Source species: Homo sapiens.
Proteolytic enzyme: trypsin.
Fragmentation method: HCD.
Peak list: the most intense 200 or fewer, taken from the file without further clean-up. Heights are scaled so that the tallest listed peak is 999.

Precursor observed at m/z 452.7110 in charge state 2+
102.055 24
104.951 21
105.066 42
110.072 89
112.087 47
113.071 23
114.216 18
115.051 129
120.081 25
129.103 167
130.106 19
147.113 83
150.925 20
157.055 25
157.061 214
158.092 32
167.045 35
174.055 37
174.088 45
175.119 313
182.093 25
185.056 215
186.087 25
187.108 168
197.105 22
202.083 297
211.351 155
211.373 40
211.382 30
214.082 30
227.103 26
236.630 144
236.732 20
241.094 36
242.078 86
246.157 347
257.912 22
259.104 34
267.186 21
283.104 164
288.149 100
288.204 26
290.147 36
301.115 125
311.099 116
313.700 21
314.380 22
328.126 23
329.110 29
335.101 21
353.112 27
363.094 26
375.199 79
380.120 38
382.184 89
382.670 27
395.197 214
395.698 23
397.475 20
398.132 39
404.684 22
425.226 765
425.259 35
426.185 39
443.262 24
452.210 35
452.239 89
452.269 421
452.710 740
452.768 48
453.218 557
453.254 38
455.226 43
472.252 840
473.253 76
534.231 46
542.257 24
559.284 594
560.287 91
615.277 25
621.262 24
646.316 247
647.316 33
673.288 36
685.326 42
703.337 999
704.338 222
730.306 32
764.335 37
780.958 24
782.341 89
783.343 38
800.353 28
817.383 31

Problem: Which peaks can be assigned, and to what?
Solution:
  102.055 imm. E
  112.087 imm. R-NH3
  158.092 y1-NH3
  174.088 a2
  175.119 y1
  185.056 b2-NH3
  202.083 b2
  227.103 PE internal
  236.630 y4^2
  241.094 b3-H2O
  242.078 b3-NH3
  246.157 y2
  259.104 b3
  328.126 b4-H2O
  329.110 b4-NH3
  375.199 y3
  452.710 precursor^2
  455.226 y4-NH3
  472.252 y4
  473.253 y4 13C
  542.257 y5-NH3
  559.284 y5
  560.287 y5 13C
  646.316 y6
  647.316 y6 13C
  685.326 y7-H2O
  703.337 y7
  704.338 y7 13C
  730.306 b8
  800.353 y8-NH3
  817.383 y8

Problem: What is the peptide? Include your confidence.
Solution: SNGSSPEAR
Posterior probability: 99%

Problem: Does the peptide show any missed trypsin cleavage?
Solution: The peptide contains none.

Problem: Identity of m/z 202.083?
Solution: The peak at m/z 202.083 is b2: the first 2 residues (SN), charge 1+.

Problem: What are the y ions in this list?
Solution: y1, y2, y3, y4, y5, y6, y7 and y8.